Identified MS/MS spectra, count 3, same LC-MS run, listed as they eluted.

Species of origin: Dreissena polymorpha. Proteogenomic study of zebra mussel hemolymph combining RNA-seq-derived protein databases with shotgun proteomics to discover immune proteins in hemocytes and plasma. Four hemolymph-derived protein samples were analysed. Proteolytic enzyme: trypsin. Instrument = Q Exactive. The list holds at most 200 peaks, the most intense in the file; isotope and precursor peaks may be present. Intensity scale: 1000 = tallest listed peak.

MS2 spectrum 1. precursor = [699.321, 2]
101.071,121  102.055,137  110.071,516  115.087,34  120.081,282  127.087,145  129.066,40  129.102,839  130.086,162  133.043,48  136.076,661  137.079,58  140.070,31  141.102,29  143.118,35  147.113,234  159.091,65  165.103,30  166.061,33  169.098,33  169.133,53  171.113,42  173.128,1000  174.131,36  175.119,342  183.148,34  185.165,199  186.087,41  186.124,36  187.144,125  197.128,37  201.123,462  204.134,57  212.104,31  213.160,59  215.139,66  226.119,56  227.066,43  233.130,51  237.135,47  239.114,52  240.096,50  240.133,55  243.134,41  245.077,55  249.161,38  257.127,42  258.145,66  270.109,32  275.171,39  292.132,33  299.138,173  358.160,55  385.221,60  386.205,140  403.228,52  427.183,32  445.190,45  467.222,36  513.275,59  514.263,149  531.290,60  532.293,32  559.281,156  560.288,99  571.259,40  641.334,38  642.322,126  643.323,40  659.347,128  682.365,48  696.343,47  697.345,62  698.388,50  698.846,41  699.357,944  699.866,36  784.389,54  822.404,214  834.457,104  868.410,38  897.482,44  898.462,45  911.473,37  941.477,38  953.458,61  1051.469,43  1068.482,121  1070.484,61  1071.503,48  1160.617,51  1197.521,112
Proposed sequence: SLEDMYQQQQK (confident, 99%)
Fragment annotation: 101.071 -> imm. Q; 102.055 -> imm. E; 129.102 -> y1-H2O; 130.086 -> y1-NH3; 136.076 -> imm. Y; 137.079 -> imm. Y isotope; 147.113 -> y1; 173.128 -> a2; 174.131 -> a2 isotope; 201.123 -> b2; 215.139 -> int. LE-CO; 227.066 -> int. ED-H2O; 243.134 -> int. LE; 245.077 -> int. ED; 258.145 -> y2-NH3; 275.171 -> y2; 292.132 -> int. YQ; 358.160 -> int. LED; 385.221 -> y3-H2O; 386.205 -> y3-NH3; 403.228 -> y3; 427.183 -> b4-H2O; 445.190 -> b4; 513.275 -> y4-H2O; 514.263 -> y4-NH3; 531.290 -> y4; 532.293 -> y4 isotope; 642.322 -> y5-NH3; 643.323 -> y5-NH3 isotope; 659.347 -> y5; 822.404 -> y6; 953.458 -> y7; 1051.469 -> y8-NH3; 1068.482 -> y8; 1197.521 -> y9

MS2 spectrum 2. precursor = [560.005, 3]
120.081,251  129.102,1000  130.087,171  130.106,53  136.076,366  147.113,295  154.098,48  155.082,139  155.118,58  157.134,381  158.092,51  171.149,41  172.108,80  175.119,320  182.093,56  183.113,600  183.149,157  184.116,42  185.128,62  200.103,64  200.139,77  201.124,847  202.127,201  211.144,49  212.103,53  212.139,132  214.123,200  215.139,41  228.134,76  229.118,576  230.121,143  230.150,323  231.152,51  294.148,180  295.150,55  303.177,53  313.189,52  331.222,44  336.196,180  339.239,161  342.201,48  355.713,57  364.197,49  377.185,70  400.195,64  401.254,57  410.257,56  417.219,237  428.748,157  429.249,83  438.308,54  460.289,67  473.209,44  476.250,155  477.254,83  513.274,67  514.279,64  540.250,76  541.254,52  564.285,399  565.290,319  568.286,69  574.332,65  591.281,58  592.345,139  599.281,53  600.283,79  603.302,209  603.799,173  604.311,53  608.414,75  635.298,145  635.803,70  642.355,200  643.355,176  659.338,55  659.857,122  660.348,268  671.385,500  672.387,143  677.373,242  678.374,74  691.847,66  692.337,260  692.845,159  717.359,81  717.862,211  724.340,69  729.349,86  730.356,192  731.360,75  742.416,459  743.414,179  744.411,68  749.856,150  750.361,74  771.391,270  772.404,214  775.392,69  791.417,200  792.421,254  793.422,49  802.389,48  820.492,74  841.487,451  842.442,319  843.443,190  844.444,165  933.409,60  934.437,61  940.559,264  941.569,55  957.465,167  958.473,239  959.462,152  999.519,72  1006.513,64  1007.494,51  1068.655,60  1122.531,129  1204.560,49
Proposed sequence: QAVTPLKVVAPNTALR (confident, 99%)
Fragment annotation: 158.092 -> y1-NH3; 172.108 -> a2; 175.119 -> y1; 182.093 -> b2-H2O; 200.103 -> b2; 336.196 -> y6^2; 410.257 -> b8-H2O^2; 460.289 -> y4; 574.332 -> y5; 592.345 -> b6-H2O; 671.385 -> y6; 672.387 -> y6 isotope; 742.416 -> y7; 743.414 -> y7 isotope; 820.492 -> b8-NH3; 841.487 -> y8; 940.559 -> y9; 941.569 -> y9 isotope; 1068.655 -> y10

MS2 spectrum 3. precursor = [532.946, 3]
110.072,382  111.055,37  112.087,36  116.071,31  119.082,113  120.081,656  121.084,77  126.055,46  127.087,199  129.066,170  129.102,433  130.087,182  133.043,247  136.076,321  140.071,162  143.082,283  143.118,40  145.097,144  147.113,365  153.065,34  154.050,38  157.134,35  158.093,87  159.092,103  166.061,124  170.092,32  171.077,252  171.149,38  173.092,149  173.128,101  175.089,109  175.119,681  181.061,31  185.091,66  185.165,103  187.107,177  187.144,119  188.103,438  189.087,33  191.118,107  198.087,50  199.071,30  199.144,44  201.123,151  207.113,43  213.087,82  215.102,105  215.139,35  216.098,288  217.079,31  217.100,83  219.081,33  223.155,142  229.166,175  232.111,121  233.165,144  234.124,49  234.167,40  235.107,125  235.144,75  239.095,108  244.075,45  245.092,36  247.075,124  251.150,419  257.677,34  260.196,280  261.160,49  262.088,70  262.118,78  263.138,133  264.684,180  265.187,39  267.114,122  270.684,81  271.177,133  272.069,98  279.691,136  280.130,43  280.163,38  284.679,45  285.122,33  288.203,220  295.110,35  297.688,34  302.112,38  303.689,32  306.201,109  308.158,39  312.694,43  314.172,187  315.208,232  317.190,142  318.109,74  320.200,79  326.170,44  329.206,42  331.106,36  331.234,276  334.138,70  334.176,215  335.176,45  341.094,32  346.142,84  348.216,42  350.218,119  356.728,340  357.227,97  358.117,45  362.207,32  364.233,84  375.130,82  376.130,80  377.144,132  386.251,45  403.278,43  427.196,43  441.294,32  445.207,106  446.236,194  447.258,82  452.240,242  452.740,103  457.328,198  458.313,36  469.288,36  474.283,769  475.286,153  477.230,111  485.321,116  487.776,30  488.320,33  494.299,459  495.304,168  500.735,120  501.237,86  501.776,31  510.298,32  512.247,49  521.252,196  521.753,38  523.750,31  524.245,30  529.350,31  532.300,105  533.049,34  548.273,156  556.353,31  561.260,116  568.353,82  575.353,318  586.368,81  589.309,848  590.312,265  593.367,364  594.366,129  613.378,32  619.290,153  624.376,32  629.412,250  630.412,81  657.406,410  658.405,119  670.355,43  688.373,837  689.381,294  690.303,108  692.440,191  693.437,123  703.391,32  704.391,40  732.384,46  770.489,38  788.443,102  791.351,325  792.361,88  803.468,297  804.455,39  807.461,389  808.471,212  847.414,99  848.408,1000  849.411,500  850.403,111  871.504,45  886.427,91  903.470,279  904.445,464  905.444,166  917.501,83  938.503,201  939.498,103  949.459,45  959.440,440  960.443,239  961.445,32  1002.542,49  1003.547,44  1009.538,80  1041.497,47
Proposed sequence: ETLVLHLTEDEAAR (probable, 90%)
Fragment annotation: 110.072 -> imm. H; 112.087 -> imm. R-NH3; 158.093 -> y1-NH3; 175.119 -> y1; 213.087 -> b2-H2O; 317.190 -> y3; 326.170 -> b3-H2O; 446.236 -> y4; 512.247 -> y9-H2O^2; 521.252 -> y9^2; 521.753 -> y9^2 isotope; 561.260 -> y5; 690.303 -> y6; 791.351 -> y7; 792.361 -> y7 isotope; 886.427 -> y8-H2O; 904.445 -> y8; 905.444 -> y8 isotope; 1041.497 -> y9